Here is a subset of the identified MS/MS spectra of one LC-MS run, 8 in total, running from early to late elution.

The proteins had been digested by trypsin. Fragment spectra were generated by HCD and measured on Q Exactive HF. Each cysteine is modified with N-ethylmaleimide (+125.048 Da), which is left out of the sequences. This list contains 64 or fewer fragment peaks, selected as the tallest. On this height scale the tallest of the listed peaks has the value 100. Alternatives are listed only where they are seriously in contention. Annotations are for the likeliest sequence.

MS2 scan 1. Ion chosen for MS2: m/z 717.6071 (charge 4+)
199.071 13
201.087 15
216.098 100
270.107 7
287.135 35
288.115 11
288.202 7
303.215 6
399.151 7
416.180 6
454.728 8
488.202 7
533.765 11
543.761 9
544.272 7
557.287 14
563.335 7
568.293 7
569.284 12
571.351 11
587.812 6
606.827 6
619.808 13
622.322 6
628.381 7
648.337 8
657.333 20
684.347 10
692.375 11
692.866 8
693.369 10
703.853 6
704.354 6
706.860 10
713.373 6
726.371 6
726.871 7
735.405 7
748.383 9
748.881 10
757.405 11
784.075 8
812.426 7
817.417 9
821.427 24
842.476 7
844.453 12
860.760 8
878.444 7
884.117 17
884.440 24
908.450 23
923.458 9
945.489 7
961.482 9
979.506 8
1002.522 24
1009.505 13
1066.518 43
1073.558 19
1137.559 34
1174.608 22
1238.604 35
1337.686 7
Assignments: b2 = 216.098 | y9 = 1066.518 | y11 = 1238.604 | b3 = 287.135 | y10 = 1137.559 | y6 = 821.427 | y9-CH4SO = 1002.522 | y7 = 908.450 | y11-CH4SO = 1174.608 | y19-NH3^2+ = 1073.558 | y24^3+ = 884.117 | internal-AE = 201.087 | y8 = 1009.505 | y11^2+ = 619.808 | b2-NH3 = 199.071 | y10^2+ = 569.284 | y7-CH4SO = 844.453 | y9^2+ = 533.765 | y5 = 692.375 | y17^2+ = 961.482 | y22^3+ = 817.417 | y7^2+ = 454.728 | b4-NH3 = 399.151 | y5-CH4SO = 628.381 | b3-NH3 = 270.107 | y4 = 563.335 | y13^2+ isotope = 726.871 | y12 = 1337.686 | y11-CH4SO^2+ = 587.812 | b4 = 416.180 | y16^3+ = 622.322 | y13^2+ = 726.371 | y2 = 303.215
Ranking:
1) SQAETGEIKGHYLNVTAGTSEEM(+15.99)LKR as its M+2 isotope (prob. 98%)

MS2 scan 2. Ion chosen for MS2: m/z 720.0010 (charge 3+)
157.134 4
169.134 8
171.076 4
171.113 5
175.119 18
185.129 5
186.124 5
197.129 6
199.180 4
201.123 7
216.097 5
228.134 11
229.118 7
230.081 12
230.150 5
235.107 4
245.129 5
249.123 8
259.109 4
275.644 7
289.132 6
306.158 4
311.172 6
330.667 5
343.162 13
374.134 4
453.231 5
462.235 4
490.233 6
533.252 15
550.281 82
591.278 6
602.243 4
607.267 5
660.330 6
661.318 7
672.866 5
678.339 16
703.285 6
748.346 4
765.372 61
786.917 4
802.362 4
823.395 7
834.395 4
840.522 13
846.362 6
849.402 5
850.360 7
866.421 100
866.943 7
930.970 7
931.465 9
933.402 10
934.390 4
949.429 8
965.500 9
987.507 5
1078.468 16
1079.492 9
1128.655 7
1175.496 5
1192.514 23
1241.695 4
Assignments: y7 = 866.421 | y4 = 550.281 | y6 = 765.372 | b11 = 1192.514 | y1 = 175.119 | b10 = 1078.468 | y5 = 678.339 | y4-NH3 = 533.252 | b4 = 343.162 | b3 = 228.134 | b9 = 949.429 | internal-FT = 249.123 | y4^2+ = 275.644 | y5-NH3 = 661.318 | internal-LD = 229.118 | internal-VT = 201.123 | b5 = 490.233 | b6 = 591.278 | y2-NH3 = 289.132 | internal-SQ = 216.097 | y3 = 453.231 | internal-PF = 245.129 | b11-NH3 = 1175.496 | internal-TK = 230.150 | internal-GL = 171.113 | y2 = 306.158 | y6-NH3 = 748.346 | a5 = 462.235 | b8 = 834.395
Ranking:
1) GGLDFTKDDENVTSQPFMR as its M+1 isotope (prob. 98%)

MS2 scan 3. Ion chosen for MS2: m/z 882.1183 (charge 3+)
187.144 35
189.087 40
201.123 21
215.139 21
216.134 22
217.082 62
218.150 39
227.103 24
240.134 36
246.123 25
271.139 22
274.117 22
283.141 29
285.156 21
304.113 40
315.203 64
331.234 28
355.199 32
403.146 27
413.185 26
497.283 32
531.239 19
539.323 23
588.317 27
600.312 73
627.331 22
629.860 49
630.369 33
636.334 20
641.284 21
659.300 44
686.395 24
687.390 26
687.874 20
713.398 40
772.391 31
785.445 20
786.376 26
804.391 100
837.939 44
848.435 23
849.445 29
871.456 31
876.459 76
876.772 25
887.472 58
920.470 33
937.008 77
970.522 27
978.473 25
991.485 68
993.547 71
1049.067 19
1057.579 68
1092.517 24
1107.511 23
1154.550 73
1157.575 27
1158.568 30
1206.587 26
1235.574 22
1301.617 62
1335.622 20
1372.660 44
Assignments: b7 = 804.391 | y8 = 876.459 | y10 = 1154.550 | y6 = 600.312 | y9 = 991.485 | y3 = 315.203 | y11 = 1301.617 | b2 = 217.082 | y12 = 1372.660 | a2 = 189.087 | b3 = 304.113 | y7 = 713.398 | y2 = 218.150 | y16^2+ = 920.470 | internal-PEK = 355.199 | internal-NPA = 283.141 | b7-H2O = 786.376 | internal-SW-CO = 246.123 | internal-PE = 227.103 | internal-PEKLA = 539.323 | internal-SK = 216.134 | b11-H2O^2+ = 627.331 | internal-SW = 274.117 | internal-IGN = 285.156 | y2-NH3 = 201.123 | b11^2+ = 636.334
Ranking:
1) SESWSKVPEKLAFYDYIGNNPAK as its M+1 isotope (prob. 99%)

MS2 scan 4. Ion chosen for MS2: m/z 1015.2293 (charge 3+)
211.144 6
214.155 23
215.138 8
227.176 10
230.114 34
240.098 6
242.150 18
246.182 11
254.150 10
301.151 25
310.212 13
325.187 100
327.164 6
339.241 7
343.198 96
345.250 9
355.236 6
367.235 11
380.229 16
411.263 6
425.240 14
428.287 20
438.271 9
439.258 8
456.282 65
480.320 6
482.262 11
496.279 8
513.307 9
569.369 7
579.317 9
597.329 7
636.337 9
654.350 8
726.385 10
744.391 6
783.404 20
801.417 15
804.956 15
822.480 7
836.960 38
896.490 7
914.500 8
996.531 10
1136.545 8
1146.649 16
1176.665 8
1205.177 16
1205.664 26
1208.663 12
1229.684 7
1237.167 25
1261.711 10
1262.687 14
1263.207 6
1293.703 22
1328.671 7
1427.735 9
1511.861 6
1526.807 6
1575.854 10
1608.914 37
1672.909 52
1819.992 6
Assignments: b3-H2O = 325.187 | b3 = 343.198 | b4 = 456.282 | y15 = 1672.909 | y15^2+ = 836.960 | y15-CH4SO = 1608.914 | internal-TQ = 230.114 | b12-NH3 = 1205.664 | y23^2+ = 1237.167 | internal-QI-CO = 214.155 | y11 = 1293.703 | a4 = 428.287 | internal-QI = 242.150 | internal-PPGK = 380.229 | y10 = 1146.649 | y15-CH4SO^2+ = 804.956 | internal-PVLD = 425.240 | internal-PVL = 310.212 | y22^2+ = 1208.663 | y2 = 246.182 | internal-IGPV = 367.235 | internal-GPV = 254.150 | internal-II = 227.176 | y18^2+ = 996.531 | y14 = 1575.854 | b4-H2O = 438.271 | y3 = 345.250 | internal-PVLDA = 496.279 | b4-NH3 = 439.258 | b2 = 215.138 | b5 = 569.369 | y7 = 822.480 | y11-CH4SO = 1229.684 | internal-PVLDAT = 597.329 | y16 = 1819.992 | internal-QII = 355.236 | y14-CH4SO = 1511.861
Ranking:
1) ITQIIGPVLDATFPPGKM(+15.99)PNIYNSLVVK as its M+2 isotope (prob. 90%)
2) ITQIIGPVLDATFPP(+15.99)GKMPNIYNSLVVK as its M+2 isotope (prob. 5%)
The doubt is over which residue is modified.

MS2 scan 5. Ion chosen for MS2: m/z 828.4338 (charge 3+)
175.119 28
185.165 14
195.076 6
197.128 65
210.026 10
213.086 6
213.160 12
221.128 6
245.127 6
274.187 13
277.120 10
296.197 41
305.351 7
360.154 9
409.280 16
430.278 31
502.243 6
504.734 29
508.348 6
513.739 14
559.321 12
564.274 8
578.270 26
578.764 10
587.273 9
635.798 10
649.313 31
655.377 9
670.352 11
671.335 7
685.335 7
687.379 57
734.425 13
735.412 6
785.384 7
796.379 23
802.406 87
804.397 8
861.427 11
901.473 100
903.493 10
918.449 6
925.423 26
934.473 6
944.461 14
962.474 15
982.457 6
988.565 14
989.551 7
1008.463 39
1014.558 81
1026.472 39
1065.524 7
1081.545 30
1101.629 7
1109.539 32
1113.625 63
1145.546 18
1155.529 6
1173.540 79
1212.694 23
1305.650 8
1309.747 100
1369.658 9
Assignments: y12 = 1309.747 | y8 = 901.473 | y7 = 802.406 | y9 = 1014.558 | b9 = 1173.540 | internal-PV = 197.128 | y10 = 1113.625 | y6 = 687.379 | internal-PVV = 296.197 | b8-H2O = 1008.463 | b8 = 1026.472 | b9-CH4SO = 1109.539 | y4 = 430.278 | b5 = 649.313 | b8-H2O^2+ = 504.734 | y1 = 175.119 | b9-H2O^2+ = 578.270 | b7 = 925.423 | b6 = 796.379 | y11 = 1212.694 | a9 = 1145.546 | internal-PVVL = 409.280 | b8-CH4SO = 962.474 | b8^2+ = 513.739 | internal-VL-CO = 185.165 | y2 = 274.187 | internal-VL = 213.160 | y5 = 559.321 | y6-NH3 = 670.352 | b7-CH4SO = 861.427 | b9-NH3^2+ = 578.764 | internal-FE = 277.120 | b10^2+ = 635.798 | y12^2+ = 655.377 | b9^2+ = 587.273 | b11 = 1369.658 | b11^2+ = 685.335 | y7-NH3 = 785.384 | internal-FP = 245.127 | internal-PVVLV = 508.348 | b9-H2O = 1155.529 | b4 = 502.243
Ranking:
1) RM(+15.99)PTFFETFPVVLVDQEGVVR as its M+1 isotope (prob. 98%)

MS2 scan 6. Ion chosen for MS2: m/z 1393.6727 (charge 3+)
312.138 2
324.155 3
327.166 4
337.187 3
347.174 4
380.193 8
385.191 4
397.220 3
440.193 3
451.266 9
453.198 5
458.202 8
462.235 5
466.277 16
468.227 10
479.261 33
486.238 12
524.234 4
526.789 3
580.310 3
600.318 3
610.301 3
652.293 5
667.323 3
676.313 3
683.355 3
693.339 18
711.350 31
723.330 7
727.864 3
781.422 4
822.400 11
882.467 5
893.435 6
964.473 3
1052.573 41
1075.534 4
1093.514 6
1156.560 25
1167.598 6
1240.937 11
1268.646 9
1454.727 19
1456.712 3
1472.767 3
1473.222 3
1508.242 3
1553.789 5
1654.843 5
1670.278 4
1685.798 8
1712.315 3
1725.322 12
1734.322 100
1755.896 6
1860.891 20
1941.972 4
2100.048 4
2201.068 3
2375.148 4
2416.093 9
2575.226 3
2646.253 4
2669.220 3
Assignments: y33^2+ = 1734.322 | y9 = 1052.573 | internal-PQPGV = 479.261 | b7 = 711.350 | y36^2+ = 1860.891 | y12 = 1454.727 | b7-H2O = 693.339 | y3 = 466.277 | y33-H2O^2+ = 1725.322 | y11 = 1268.646 | internal-PQPG = 380.193 | b4 = 458.202 | y32^2+ = 1685.798 | y15 = 1755.896 | y10 = 1167.598 | internal-PPEE = 453.198 | y14 = 1654.843 | y7 = 882.467 | y13 = 1553.789 | y24 = 2646.253 | y21 = 2375.148 | internal-PPEEA = 524.234 | internal-TPQ = 327.166 | y18 = 2100.048 | y16 = 1941.972 | y6 = 781.422 | b4-H2O = 440.193 | a7 = 683.355 | y23 = 2575.226 | y29^2+ = 1508.242 | internal-PPE = 324.155 | y12^2+ = 727.864 | y9^2+ = 526.789 | y19 = 2201.068 | b3-H2O = 312.138
Ranking:
1) MTPQPGVPPEEAGAAVAAESSTGTWTTVWTDGLTSLDRYK as its M+1 isotope (prob. 99%)

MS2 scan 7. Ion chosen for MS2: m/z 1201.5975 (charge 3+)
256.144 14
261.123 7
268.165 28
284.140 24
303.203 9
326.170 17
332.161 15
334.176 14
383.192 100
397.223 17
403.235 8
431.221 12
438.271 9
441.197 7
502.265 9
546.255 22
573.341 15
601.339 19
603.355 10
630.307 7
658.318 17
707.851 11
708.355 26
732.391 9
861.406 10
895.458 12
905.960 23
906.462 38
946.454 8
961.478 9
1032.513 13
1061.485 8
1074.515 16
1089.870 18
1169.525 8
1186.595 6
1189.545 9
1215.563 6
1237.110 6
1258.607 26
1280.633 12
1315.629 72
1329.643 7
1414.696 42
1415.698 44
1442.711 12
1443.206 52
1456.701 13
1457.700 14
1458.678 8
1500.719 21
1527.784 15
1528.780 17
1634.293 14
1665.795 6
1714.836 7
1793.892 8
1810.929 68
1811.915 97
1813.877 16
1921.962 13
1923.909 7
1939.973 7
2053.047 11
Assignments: internal-PAVD = 383.192 | y12 = 1315.629 | y16 = 1810.929 | y26^2+ = 1443.206 | y13 isotope = 1415.698 | y13 = 1414.696 | y16^2+ isotope = 906.462 | internal-PAV = 268.165 | y11 = 1258.607 | y13^2+ isotope = 708.355 | internal-PW = 284.140 | y16^2+ = 905.960 | y27^2+ = 1500.719 | b6 = 601.339 | y30^3+ = 1089.870 | y12^2+ = 658.318 | internal-DPL = 326.170 | internal-PWI = 397.223 | y14 isotope = 1528.780 | y14 = 1527.784 | internal-YPA = 332.161 | a6 = 573.341 | b3 = 334.176 | internal-PW-CO = 256.144 | y30^2+ = 1634.293 | y9 = 1032.513 | y17-H2O = 1921.962 | y8 = 895.458 | y23^2+ = 1280.633 | y13^2+ = 707.851 | y18 = 2053.047 | y6 = 603.355 | y3 = 303.203 | b5 = 502.265 | y17-H2O^2+ = 961.478 | y7 = 732.391 | y16-NH3 = 1793.892 | internal-YP = 261.123 | internal-DPLD = 441.197 | y17 = 1939.973 | y24-NH3^2+ = 1329.643 | y22^2+ = 1237.110 | y21^2+ = 1186.595
Ranking:
1) GIYPAVDPLDSTSTMLQ(+0.98)PWIVGPEHYETAQGVK as its M+2 isotope (prob. 90%)

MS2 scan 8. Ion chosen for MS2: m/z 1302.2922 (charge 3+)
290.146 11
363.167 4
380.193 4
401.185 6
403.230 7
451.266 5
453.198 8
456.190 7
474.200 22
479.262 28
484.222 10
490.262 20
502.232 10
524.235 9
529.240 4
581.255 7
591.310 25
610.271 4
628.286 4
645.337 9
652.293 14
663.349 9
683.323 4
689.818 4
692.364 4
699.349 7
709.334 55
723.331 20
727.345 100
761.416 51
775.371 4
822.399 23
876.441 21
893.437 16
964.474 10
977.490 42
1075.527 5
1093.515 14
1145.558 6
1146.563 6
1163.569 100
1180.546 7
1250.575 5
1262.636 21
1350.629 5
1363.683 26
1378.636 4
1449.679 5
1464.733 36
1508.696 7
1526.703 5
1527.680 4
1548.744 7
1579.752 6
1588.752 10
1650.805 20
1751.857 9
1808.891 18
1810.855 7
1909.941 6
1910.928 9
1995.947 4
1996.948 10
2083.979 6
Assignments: y10 = 1163.569 | b7 = 727.345 | b7-H2O = 709.334 | y7 = 761.416 | y9 = 977.490 | y13 = 1464.733 | internal-PQPGV = 479.262 | y12 = 1363.683 | y5 = 591.310 | b4 = 474.200 | y11 = 1262.636 | y8 = 876.441 | y14 = 1650.805 | y4 = 490.262 | y16 = 1808.891 | y2 = 290.146 | internal-VWTD = 502.232 | y18 = 1996.948 | y31^2+ = 1588.752 | b7-CH4SO = 663.349 | internal-PPEEA = 524.235 | y15 = 1751.857 | internal-PPEE = 453.198 | b4-H2O = 456.190 | b16 = 1548.744 | a7 = 699.349 | internal-PPEEAG = 581.255 | y3 = 403.230 | y31-H2O^2+ = 1579.752 | y19 = 2083.979 | y10-H2O isotope = 1146.563 | y17 = 1909.941 | y10-H2O = 1145.558 | a14 = 1350.629 | b12 = 1250.575 | b15 = 1449.679 | internal-PQPG = 380.193 | b14 = 1378.636 | b6-H2O = 610.271
Ranking:
1) M(+15.99)TPQPGVPPEEAGAAVAAESSTGTWTTVWTDGLTSLDR as its M+2 isotope (prob. 99%)